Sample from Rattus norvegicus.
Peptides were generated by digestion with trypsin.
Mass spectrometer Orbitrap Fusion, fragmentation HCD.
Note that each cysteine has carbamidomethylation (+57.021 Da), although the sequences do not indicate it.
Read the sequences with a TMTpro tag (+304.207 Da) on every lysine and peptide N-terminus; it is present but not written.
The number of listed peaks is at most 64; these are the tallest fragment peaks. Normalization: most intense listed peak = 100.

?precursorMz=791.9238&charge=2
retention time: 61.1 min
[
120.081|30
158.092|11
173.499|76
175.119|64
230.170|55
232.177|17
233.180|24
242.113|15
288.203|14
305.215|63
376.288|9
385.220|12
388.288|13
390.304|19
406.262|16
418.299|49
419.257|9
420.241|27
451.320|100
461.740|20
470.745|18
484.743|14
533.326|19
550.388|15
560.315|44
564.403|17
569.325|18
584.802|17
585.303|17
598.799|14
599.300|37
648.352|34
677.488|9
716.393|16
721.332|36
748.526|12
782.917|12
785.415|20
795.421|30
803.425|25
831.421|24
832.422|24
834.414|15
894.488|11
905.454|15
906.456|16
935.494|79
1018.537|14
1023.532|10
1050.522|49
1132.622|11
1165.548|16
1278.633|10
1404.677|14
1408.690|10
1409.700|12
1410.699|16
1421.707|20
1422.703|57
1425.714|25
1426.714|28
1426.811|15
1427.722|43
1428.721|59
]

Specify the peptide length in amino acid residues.
11 residues in total.

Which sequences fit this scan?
{"LDDFVETGNIR": "99%"}

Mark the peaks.
y8 at 935.494; y1 at 175.119; tag ion at 305.215; b1 at 418.299; y9 at 1050.522; y5 at 560.315; b3 at 648.352; b4 at 795.421; F immonium at 120.081; b2 at 533.326; a1 at 390.304; y10 at 1165.548; y2 at 288.203; precursor-H2O 2+ at 782.917; y3-NH3 at 385.220; b5 at 894.488; y1-NH3 at 158.092; b6 at 1023.532